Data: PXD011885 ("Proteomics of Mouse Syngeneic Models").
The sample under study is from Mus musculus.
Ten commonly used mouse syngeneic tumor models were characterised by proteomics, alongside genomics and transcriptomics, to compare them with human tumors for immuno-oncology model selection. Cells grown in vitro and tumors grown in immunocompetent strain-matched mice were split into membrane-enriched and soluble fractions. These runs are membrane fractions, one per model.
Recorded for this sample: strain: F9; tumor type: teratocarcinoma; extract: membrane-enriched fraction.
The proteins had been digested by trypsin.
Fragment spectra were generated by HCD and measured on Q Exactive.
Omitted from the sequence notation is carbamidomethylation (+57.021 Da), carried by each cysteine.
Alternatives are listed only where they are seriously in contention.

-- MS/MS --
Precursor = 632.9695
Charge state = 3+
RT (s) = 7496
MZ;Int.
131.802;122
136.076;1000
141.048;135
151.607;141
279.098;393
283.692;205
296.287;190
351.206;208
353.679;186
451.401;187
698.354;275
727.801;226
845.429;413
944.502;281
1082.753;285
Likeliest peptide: YDVDTLDMVFLDHWK (0.90)
PTMs: none | Chemical formula: C88H125N19O26S | Calculated monoisotopic mass: 1895.8764 Da | Precursor error: +5.4 ppm | Share of listed intensity explained: 56% | Bonds covered: 4 of 14 | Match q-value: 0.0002 | From protein: Catechol O-methyltransferase (Comt, O88587) | Organism: Mus musculus | Observed mass: 1895.887 Da | Stretches of unproven order: Y1-D2, V3-M8, L11-K15
Peak labels:
136.076: imm Y
279.098: b2
698.354: y5
845.429: y6
944.502: y7